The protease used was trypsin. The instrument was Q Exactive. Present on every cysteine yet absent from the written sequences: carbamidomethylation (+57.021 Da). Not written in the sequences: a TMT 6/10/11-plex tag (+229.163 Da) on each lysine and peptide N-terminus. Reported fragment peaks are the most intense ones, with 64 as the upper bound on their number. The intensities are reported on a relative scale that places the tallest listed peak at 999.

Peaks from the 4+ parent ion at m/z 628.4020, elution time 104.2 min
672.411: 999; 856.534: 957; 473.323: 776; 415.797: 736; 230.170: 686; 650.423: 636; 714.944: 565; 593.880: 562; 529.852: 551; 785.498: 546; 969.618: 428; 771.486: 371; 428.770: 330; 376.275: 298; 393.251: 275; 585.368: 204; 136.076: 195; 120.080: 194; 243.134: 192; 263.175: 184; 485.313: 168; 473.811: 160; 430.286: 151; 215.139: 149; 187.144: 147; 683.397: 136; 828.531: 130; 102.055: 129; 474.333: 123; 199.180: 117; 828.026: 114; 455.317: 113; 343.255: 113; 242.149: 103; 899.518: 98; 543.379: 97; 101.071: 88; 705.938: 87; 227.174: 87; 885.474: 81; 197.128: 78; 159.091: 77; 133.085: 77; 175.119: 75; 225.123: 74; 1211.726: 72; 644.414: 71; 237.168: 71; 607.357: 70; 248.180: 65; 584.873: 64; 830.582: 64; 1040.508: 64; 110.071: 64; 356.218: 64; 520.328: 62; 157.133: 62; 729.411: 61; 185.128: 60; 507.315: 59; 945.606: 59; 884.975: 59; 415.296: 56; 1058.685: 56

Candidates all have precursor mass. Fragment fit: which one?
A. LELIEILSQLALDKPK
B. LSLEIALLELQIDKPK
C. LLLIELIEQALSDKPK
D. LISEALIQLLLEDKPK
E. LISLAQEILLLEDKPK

Choose B, LSLEIALLELQIDKPK.

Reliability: secure
Peak annotations:
101.07 → imm Q
102.06 → imm E
157.13 → int. IA-CO
185.13 → int. IA
199.18 → int. LL-CO
215.14 → int. LE-CO
225.12 → int. LE-H2O
227.17 → int. LL
230.17 → intact tag
237.17 → y2²⁺
242.15 → int. LQ
243.13 → int. LE
343.26 → b1
356.22 → int. LEI
376.28 → y1
415.80 → y3²⁺
430.29 → b2
455.32 → y2-H2O
473.32 → y2
529.85 → y5²⁺
584.87 → y6-H2O²⁺
585.37 → y6-NH3²⁺
593.88 → y6²⁺
644.41 → a4
650.42 → y7²⁺
672.41 → b4
705.94 → y8-H2O²⁺
714.94 → y8²⁺
771.49 → y9²⁺
785.50 → b5
828.03 → y10²⁺
828.53 → y10²⁺ 13C
830.58 → y3
856.53 → b6
945.61 → y4
969.62 → b7